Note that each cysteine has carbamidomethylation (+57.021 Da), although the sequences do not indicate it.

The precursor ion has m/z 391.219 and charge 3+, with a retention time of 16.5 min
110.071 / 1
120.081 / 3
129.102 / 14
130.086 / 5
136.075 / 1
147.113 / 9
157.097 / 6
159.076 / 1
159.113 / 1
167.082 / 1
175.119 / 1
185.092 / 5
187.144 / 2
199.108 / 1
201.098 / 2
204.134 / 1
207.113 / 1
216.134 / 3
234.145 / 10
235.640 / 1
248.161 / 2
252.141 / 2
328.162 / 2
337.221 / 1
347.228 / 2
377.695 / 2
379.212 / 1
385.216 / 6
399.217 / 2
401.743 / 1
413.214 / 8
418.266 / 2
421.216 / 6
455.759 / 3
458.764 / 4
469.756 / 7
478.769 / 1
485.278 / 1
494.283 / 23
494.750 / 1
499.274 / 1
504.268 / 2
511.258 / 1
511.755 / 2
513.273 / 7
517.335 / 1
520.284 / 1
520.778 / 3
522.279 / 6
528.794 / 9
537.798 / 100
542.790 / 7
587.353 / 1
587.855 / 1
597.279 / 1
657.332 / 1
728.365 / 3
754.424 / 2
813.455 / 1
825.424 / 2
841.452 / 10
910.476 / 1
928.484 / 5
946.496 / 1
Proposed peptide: PSANERVALSK
Confidence: firm
Modifications: none; Theoretical neutral mass: 1170.6357 Da; Share of listed intensity explained: 73%; Bond coverage: 10 of 10; Stretches of unproven order: none
Explained peaks: 537.798 is y10(2+); 494.283 is y9(2+); 129.102 is y1-18; 234.145 is y2; 528.794 is y10-18(2+); 147.113 is y1; 413.214 is b8(2+); 513.273 is b10(2+); 469.756 is b9(2+); 157.097 is a2; 385.216 is parent-18(3+); 130.086 is y1-17; 185.092 is b2; 458.764 is y8(2+); 216.134 is y2-18; 825.424 is b8; 504.268 is b10-18(2+); 418.266 is y4; 328.162 is b6(2+); 347.228 is y3; 377.695 is b7(2+); 167.082 is b2-18; 337.221 is y6(2+); 485.278 is y9-18(2+); 159.076 is int SA; 517.335 is y5; 401.743 is y7(2+)

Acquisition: MS/MS fragmentation: HCD. The sample consists of synthetic peptides.